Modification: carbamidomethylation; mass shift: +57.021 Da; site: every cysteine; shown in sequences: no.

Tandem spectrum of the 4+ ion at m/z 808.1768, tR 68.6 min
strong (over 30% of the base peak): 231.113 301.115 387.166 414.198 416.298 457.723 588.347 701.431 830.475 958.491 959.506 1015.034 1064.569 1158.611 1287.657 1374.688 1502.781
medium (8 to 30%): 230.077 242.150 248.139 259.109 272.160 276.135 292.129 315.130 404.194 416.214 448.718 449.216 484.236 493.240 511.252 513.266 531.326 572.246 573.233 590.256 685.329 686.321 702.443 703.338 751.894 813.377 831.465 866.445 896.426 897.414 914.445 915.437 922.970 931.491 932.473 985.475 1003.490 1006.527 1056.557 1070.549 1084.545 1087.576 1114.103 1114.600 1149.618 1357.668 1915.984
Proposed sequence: QFQADLQTAVVIANDIKSEAQEEIGDLKR
Assignment confidence: 0.99
Modified residues: none | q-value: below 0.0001 | Protein: Cytospin-A (SPECC1L, Q69YQ0) | Protein's organism: Homo sapiens
Peak labels: 230.077 (int. ND), 242.150 (int. LQ), 248.139 (a2), 259.109 (b2-17), 272.160 (int. TAV), 276.135 (b2), 301.115 (int. AND), 315.130 (int. QAD), 387.166 (b3-17), 404.194 (b3), 414.198 (int. IAND), 416.214 (int. KSEA), 416.298 (y3), 531.326 (y4), 572.246 (b5-18), 573.233 (b5-17), 588.347 (y5), 590.256 (b5), 685.329 (b6-18), 686.321 (b6-17), 701.431 (y6), 703.338 (b6), 751.894 (y13^2), 830.475 (y7), 914.445 (b8-18), 922.970 (y16^2), 958.491 (y17^2), 985.475 (b9-18), 1003.490 (b9), 1006.527 (y18-17^2), 1015.034 (y18^2), 1064.569 (y19^2), 1070.549 (y9-17), 1084.545 (b10-18), 1087.576 (y9), 1114.103 (y20^2), 1114.600 (y20^2 M+1), 1149.618 (y21^2), 1158.611 (y10), 1287.657 (y11), 1357.668 (y12-17), 1374.688 (y12), 1502.781 (y13), 1915.984 (y17)

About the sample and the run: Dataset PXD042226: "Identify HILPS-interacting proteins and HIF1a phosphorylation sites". Species: Homo sapiens. Sample conditions: material: in vitro kinase reaction (recombinant GST-HIF1a); treatment: kinase: PLK1 T210D (active). Cleavage enzyme: trypsin. Instrument: Q Exactive, HCD.